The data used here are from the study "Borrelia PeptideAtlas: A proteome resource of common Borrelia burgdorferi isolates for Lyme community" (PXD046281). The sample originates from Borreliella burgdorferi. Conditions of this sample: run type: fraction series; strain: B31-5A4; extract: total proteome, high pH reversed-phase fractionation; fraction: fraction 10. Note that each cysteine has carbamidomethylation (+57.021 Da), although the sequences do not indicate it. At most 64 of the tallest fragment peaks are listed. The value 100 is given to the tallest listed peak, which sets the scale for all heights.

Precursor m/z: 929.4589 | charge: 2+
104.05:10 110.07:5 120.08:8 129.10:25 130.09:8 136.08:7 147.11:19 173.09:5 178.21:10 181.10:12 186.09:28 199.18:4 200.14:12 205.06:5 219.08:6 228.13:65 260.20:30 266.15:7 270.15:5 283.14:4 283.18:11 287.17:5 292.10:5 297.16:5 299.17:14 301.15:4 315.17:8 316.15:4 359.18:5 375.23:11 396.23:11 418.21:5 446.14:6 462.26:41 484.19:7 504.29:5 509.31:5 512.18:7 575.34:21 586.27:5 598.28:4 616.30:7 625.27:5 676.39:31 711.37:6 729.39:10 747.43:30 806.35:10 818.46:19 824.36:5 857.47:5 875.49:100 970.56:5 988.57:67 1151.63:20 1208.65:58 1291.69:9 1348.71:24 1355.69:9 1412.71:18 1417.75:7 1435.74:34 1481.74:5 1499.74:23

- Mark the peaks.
  147.11 y1+ +K; 260.20 y2+ +L; 375.23 y3+ +D; 462.26 y4+ +S; 575.34 y5+ +I; 676.39 y6+ +T; 747.43 y7+ +A; 818.46 y8+ +A; 875.49 y9+ +G; 988.57 y10+ +L; 1151.63 y11+ +Y; 1208.65 y12+ +G; 1355.69 y13+ +M[Oxidation]; 1412.71 y14+ +G; 1499.74 y15+ +S; 228.13 b3+ +GGL; 359.18 b4+ +M; 129.10 y1-H2O+; 130.09 y1-NH3+; 857.47 y9-H2O+; 970.56 y10-H2O+; 1291.69 y13-CH4SO+; 1348.71 y14-CH4SO+; 1435.74 y15-CH4SO+; 1481.74 y15-H2O+; 586.27 b7-CH4SO+; 806.35 b9-CH4SO+; 200.14 a3+; 173.09 int. AT; 205.06 int. GM[Oxidation]; 219.08 int. MS; 292.10 int. SGM[Oxidation]; 301.15 int. GAAT; 316.15 int. ISD; 104.05 immonium M; 136.08 immonium Y

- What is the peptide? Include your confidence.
  GGLMSGM[Oxidation]GYLGAATISDLK
How sure: very strong, 99%

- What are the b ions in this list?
  b3 and b4.

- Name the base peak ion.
  The ion y9+ accounts for m/z 875.49: the last 9 residues (GAATISDLK), charge 1+.

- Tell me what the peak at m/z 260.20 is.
  m/z 260.20: y2+, the last 2 residues (LK), charge 1+.

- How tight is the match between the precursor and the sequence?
  The calculated value is m/z 929.4579, and the resulting error is +1.1 ppm.